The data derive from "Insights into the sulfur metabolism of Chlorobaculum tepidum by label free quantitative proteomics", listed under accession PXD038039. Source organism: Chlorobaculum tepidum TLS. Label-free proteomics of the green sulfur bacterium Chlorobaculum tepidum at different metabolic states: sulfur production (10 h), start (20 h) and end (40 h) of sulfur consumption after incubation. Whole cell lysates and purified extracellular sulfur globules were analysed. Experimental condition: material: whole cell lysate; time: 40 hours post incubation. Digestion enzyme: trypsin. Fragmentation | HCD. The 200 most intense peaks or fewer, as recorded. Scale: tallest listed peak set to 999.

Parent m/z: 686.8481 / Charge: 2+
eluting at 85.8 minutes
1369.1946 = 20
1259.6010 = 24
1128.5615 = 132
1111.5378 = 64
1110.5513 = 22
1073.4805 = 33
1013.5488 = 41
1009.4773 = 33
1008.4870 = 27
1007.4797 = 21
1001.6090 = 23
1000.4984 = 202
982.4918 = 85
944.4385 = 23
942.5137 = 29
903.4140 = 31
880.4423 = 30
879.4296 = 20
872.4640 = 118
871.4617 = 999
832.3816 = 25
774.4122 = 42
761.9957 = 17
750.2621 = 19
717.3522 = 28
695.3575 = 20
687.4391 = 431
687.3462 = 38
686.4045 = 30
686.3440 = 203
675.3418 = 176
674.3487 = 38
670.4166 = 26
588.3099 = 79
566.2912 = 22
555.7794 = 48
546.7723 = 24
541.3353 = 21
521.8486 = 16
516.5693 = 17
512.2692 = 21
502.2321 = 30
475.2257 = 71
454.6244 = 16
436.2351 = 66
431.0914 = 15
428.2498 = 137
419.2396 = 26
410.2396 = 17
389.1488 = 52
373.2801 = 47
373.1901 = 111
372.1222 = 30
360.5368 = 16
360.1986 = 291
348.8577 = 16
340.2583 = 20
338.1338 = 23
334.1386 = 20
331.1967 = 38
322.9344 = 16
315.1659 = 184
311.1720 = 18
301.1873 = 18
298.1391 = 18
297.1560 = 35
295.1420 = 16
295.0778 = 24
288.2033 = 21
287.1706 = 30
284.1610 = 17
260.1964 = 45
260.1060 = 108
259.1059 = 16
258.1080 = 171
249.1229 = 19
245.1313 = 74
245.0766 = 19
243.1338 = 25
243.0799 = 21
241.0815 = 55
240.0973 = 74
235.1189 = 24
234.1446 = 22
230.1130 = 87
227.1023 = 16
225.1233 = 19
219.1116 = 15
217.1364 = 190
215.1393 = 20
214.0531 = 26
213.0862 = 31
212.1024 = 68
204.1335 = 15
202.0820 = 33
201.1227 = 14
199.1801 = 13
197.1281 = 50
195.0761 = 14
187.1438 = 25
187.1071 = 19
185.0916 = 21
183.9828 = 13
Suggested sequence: IMQEPVSIDGAGR
Reliability: firm
PTMs: none
Chemical formula: C57H97N17O20S
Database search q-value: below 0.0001
Taxon: Chlorobaculum tepidum
Observed mass: 1371.682 Da
Explained peaks:
int. VS 187.1071
int. PV 197.1281
int. SI 201.1227
a2 217.1364
int. EP 227.1023
int. QE-CO 230.1130
int. QE-H2O 240.0973
b2 245.1313
int. QE 258.1080
int. MQ 260.1060
int. PVS 284.1610
y4 360.1986
b3 373.1901
int. MQE 389.1488
y9++ 436.2351
y5 475.2257
b4 502.2321
int. PVSID 512.2692
y11-H2O++ 555.7794
y6 588.3099
y7 675.3418
y8 774.4122
y9 871.4617
y9 isotope 872.4640
y10-H2O 982.4918
y10 1000.4984
y11-H2O 1110.5513
y11-NH3 1111.5378
y11 1128.5615
y12 1259.6010